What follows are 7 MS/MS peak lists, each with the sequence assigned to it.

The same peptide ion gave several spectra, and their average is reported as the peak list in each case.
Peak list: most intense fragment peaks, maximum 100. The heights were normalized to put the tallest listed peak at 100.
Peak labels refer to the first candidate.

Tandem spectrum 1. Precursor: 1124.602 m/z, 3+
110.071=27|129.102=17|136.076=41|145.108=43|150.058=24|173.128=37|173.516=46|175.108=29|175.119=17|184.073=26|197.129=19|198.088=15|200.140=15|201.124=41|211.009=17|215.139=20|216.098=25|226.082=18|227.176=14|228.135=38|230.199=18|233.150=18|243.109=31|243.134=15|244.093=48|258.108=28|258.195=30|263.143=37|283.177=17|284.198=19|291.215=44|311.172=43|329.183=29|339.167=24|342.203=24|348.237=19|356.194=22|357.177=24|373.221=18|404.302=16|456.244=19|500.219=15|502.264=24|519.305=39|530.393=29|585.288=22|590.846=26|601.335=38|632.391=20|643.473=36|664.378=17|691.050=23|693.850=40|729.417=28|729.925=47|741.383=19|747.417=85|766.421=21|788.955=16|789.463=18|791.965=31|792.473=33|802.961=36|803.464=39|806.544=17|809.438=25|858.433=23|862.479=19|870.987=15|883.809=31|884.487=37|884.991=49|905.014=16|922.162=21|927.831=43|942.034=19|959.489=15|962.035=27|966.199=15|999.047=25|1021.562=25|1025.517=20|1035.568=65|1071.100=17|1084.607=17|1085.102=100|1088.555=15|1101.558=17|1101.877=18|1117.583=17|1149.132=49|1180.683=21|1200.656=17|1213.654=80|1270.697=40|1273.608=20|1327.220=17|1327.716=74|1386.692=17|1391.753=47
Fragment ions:
| m/z | ion |
|---|---|
| 150.058 | y(1) +M |
| 263.143 | y(2) +L |
| 530.393 | b(2) +[iTRAQ4plex]-K[iTRAQ4plex]I |
| 643.473 | b(3) +I |
| 806.544 | b(4) +Y |
| 1180.683 | b(8) |
| 590.846 | b(8)(2+) |
| 664.378 | b(9)(2+) +F |
| 791.965 | b(11)(2+) +VR |
| 905.014 | b(13)(2+) +PE |
| 962.035 | b(14)(2+) +N |
| 1035.568 | b(15)(2+) +F |
| 1085.102 | b(16)(2+) +V |
| 1149.132 | b(17)(2+) +Q |
| 1213.654 | b(18)(2+) +E |
| 1327.220 | b(20)(2+) +LN |
| 198.088 | int. GAS-H2O |
| 216.098 | int. GAS |
| 329.183 | int. IGAS |
| 339.167 | int. VQE-H2O |
| 356.194 | int. LNQ |
| 357.177 | int. VQE |
| 136.076 | Y immonium |
| 145.108 | intact tag |
| 792.473 | b(11)(2+) isotope |
Candidate: [iTRAQ4plex]-K[iTRAQ4plex]IIYGTTDFVRPENFVQELNQIGASLM
ID confidence: almost certain
Close rivals: none found
Chemical formula: C147[13C]6H243N37[15N]2O44S | Calculated mass: 3370.7839 Da

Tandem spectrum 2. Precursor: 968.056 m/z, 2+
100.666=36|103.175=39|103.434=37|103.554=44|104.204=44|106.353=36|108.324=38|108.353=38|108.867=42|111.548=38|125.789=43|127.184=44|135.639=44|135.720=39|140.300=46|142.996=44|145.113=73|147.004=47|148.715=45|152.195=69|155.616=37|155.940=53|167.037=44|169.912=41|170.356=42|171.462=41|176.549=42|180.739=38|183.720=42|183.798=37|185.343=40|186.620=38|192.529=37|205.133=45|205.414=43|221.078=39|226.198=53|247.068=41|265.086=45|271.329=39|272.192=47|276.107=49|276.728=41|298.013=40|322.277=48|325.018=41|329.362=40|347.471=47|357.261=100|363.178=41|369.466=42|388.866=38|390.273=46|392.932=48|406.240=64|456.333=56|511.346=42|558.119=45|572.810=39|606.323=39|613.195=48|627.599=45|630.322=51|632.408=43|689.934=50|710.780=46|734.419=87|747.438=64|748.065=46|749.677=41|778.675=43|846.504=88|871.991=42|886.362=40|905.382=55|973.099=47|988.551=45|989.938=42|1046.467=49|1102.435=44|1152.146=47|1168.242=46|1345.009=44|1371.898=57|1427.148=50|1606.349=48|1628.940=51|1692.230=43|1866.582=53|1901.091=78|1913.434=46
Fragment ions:
| m/z | ion |
|---|---|
| 406.240 | y(2) +DK[iTRAQ4plex] |
| 632.408 | y(4) +LI |
| 747.438 | y(5) +D |
| 846.504 | y(6) +V |
| 357.261 | b(2) +[iTRAQ4plex]-IV |
| 456.333 | b(3) +V |
| 734.419 | b(5) +YD |
Candidate: [iTRAQ4plex]-IVVYDQNIVDLIDK[iTRAQ4plex]
ID confidence: highly likely
Close rivals: none found
Chemical formula: C83[13C]6H147N19[15N]2O26 | Calculated mass: 1934.0968 Da

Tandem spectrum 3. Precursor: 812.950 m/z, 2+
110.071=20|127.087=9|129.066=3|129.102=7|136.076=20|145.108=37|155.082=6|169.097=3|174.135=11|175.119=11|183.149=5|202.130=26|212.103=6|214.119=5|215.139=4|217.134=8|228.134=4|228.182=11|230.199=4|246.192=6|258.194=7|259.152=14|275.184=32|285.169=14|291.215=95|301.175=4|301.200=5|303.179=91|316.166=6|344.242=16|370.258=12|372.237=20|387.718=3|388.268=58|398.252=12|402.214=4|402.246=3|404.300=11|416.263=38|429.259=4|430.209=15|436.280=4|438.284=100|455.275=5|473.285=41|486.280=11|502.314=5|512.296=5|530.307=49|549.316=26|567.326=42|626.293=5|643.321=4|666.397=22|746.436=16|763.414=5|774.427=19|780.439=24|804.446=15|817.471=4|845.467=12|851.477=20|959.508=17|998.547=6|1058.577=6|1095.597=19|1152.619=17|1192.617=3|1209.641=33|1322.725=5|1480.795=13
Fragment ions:
| m/z | ion |
|---|---|
| 291.215 | y(1) +K[iTRAQ4plex] |
| 438.284 | y(2) +F |
| 567.326 | y(3) +E |
| 666.397 | y(4) +V |
| 780.439 | y(5) +N |
| 851.477 | y(6) +A |
| 998.547 | y(7) +F |
| 1095.597 | y(8) +P |
| 1152.619 | y(9) +G |
| 1209.641 | y(10) +G |
| 1322.725 | y(11) +I |
| 202.130 | b(1) +[iTRAQ4plex]-G |
| 303.179 | b(2) +T |
| 416.263 | b(3) +I |
| 473.285 | b(4) +G |
| 530.307 | b(5) +G |
| 774.427 | b(7) +PF |
| 845.467 | b(8) +A |
| 959.508 | b(9) +N |
| 1058.577 | b(10) +V |
| 549.316 | y(3)-H2O |
| 763.414 | y(5)-NH3 |
| 1192.617 | y(10)-NH3 |
| 285.169 | b(2)-H2O |
| 398.252 | b(3)-H2O |
| 455.275 | b(4)-H2O |
| 512.296 | b(5)-H2O |
| 174.135 | a(1) |
| 275.184 | a(2) |
| 388.268 | a(3) |
| 502.314 | a(5) |
| 746.436 | a(7) |
| 817.471 | a(8) |
| 804.446 | parent-NH3(2+) |
| 127.087 | int. GP-CO |
| 155.082 | int. GP |
| 212.103 | int. GGP |
| 214.119 | int. NV |
| 215.139 | int. TI |
| 228.134 | int. IGG |
| 316.166 | int. PFA |
| 430.209 | int. PFAN |
| 145.108 | intact tag |
Candidate: [iTRAQ4plex]-GTIGGPFANVEFK[iTRAQ4plex]
ID confidence: almost certain
Close rivals: none found
Chemical formula: C70[13C]6H117N17[15N]2O20 | Calculated mass: 1623.8864 Da

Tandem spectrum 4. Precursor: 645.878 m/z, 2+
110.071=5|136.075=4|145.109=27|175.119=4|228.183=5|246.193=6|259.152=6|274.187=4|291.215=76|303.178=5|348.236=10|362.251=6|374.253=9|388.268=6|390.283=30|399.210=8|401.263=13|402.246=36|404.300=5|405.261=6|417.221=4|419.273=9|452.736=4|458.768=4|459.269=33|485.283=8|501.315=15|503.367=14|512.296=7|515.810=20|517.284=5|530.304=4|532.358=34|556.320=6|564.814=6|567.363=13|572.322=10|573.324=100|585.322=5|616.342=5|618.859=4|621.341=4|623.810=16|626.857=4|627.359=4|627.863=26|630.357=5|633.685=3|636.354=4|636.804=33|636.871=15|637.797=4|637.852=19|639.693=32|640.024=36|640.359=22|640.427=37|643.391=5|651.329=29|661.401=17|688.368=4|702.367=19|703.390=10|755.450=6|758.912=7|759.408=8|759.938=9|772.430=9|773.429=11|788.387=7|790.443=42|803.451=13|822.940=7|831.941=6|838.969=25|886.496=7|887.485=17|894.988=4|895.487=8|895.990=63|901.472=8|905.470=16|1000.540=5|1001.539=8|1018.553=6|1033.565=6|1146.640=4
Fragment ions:
| m/z | ion |
|---|---|
| 291.215 | y(1) +K[iTRAQ4plex] |
| 390.283 | y(2) +V |
| 503.367 | y(3) +L |
| 640.427 | y(4) +H |
| 755.450 | y(5) +D |
| 886.496 | y(6) +M |
| 1033.565 | y(7) +F |
| 517.284 | y(7)(2+) |
| 405.261 | b(2) +[iTRAQ4plex]-IF |
| 651.329 | b(4) +MD |
| 788.387 | b(5) +H |
| 901.472 | b(6) +L |
| 1000.540 | b(7) +V |
| 274.187 | y(1)-NH3 |
| 636.871 | parent-H2O(2+) |
| 110.071 | H immonium |
| 145.109 | intact tag |
Candidate: [iTRAQ4plex]-IFMDHLVK[iTRAQ4plex]
ID confidence: almost certain
Close rivals: none found
Chemical formula: C55[13C]6H99N13[15N]2O13S | Calculated mass: 1289.7409 Da

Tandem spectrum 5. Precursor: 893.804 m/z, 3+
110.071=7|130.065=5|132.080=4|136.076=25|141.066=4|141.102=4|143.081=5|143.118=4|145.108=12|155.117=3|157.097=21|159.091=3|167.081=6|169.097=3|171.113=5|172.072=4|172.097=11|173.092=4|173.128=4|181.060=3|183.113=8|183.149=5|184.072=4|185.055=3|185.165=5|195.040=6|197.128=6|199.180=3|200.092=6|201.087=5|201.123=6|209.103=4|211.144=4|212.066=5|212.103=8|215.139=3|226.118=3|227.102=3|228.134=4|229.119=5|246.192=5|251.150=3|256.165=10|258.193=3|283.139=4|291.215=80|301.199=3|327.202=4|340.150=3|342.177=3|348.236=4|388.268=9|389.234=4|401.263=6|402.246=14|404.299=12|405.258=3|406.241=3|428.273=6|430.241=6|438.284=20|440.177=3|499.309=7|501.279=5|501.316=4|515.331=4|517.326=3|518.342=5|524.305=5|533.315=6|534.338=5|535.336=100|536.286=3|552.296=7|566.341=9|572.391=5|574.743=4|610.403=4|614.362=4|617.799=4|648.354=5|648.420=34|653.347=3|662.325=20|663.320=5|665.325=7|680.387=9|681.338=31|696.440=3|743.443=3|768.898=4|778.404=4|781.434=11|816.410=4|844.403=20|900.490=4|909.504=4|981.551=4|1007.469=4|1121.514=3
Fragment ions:
| m/z | ion |
|---|---|
| 291.215 | y(1) +K[iTRAQ4plex] |
| 438.284 | y(2) +F |
| 535.336 | y(3) +P |
| 648.420 | y(4) +L |
| 258.193 | b(1) +[iTRAQ4plex]-I |
| 389.234 | b(2) +M |
| 552.296 | b(3) +Y |
| 681.338 | b(4) +E |
| 844.403 | b(5) +Y |
| 1007.469 | b(6) +Y |
| 1121.514 | b(7) +N |
| 517.326 | y(3)-H2O |
| 909.504 | y(14)-H2O(2+) |
| 524.305 | a(3) |
| 653.347 | a(4) |
| 816.410 | a(5) |
| 183.149 | int. LP-CO |
| 201.123 | int. LD-CO |
| 211.144 | int. LP |
| 228.134 | int. NL |
| 229.119 | int. LD |
| 342.177 | int. NNI |
| 136.076 | Y immonium |
| 145.108 | intact tag |
Candidate: [iTRAQ4plex]-IMYEYYNLLDIDNNILPFK[iTRAQ4plex]
ID confidence: almost certain
Close rivals: none found
Chemical formula: C121[13C]6H191N25[15N]2O34S | Calculated mass: 2678.3909 Da

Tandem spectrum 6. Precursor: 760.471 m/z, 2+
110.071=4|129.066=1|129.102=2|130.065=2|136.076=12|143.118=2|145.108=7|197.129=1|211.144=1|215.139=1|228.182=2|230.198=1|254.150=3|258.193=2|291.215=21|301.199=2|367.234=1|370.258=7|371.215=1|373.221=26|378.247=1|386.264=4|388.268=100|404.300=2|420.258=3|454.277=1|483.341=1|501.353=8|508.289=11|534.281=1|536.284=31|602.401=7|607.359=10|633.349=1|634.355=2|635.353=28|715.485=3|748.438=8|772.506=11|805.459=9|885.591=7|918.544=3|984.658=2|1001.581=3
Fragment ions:
| m/z | ion |
|---|---|
| 291.215 | y(1) +K[iTRAQ4plex] |
| 388.268 | y(2) +P |
| 501.353 | y(3) +L |
| 602.401 | y(4) +T |
| 715.485 | y(5) +L |
| 772.506 | y(6) +G |
| 885.591 | y(7) +L |
| 984.658 | y(8) +V |
| 258.193 | b(1) +[iTRAQ4plex]-L |
| 373.221 | b(2) +D |
| 536.284 | b(3) +Y |
| 635.353 | b(4) +V |
| 748.438 | b(5) +L |
| 805.459 | b(6) +G |
| 918.544 | b(7) +L |
| 370.258 | y(2)-H2O |
| 483.341 | y(3)-H2O |
| 378.247 | y(6)-NH3(2+) |
| 1001.581 | b(8)-H2O |
| 230.198 | a(1) |
| 508.289 | a(3) |
| 607.359 | a(4) |
| 197.129 | int. LT-H2O |
| 211.144 | int. LP |
| 215.139 | int. LT |
| 136.076 | Y immonium |
| 145.108 | intact tag |
Candidate: [iTRAQ4plex]-LDYVLGLTLPK[iTRAQ4plex]
ID confidence: almost certain
Close rivals: none found
Chemical formula: C67[13C]6H122N14[15N]2O18 | Calculated mass: 1518.9265 Da

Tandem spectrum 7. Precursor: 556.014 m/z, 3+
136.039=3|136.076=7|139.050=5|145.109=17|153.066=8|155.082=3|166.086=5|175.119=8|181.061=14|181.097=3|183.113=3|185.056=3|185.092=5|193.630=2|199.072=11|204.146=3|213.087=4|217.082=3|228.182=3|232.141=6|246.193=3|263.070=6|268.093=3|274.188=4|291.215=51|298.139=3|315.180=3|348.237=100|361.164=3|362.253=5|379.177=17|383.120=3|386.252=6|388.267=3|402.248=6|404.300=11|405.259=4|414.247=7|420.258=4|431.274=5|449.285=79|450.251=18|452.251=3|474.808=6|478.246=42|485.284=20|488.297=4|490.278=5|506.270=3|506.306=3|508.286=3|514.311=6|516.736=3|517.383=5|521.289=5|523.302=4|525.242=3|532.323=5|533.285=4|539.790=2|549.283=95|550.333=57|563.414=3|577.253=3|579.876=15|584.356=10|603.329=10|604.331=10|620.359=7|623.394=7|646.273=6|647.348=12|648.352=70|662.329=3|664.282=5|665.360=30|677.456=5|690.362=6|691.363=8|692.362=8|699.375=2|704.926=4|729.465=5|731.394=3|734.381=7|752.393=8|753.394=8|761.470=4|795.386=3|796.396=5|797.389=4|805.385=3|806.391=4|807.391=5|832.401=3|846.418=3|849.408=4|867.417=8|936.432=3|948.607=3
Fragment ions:
| m/z | ion |
|---|---|
| 291.215 | y(1) +K[iTRAQ4plex] |
| 563.414 | y(2) +K[iTRAQ4plex] |
| 677.456 | y(3) +N |
| 948.607 | y(6) +GTI |
| 474.808 | y(6)(2+) |
| 579.876 | y(8)(2+) +PI |
| 623.394 | y(9)(2+) +S |
| 704.926 | y(10)(2+) +Y |
| 508.286 | b(3) +[iTRAQ4plex]-IYS |
| 274.188 | y(1)-NH3 |
| 490.278 | b(3)-H2O |
| 550.333 | parent-NH3(3+) |
| 136.076 | Y immonium |
| 145.109 | intact tag |
Candidate: [iTRAQ4plex]-IYSPIGTINK[iTRAQ4plex]K[iTRAQ4plex]
ID confidence: almost certain
Close rivals: none found
Chemical formula: C69[13C]9H132N17[15N]3O19 | Calculated mass: 1665.0191 Da

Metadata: Biological source: Plasmodium falciparum. Which fragmentation method? HCD.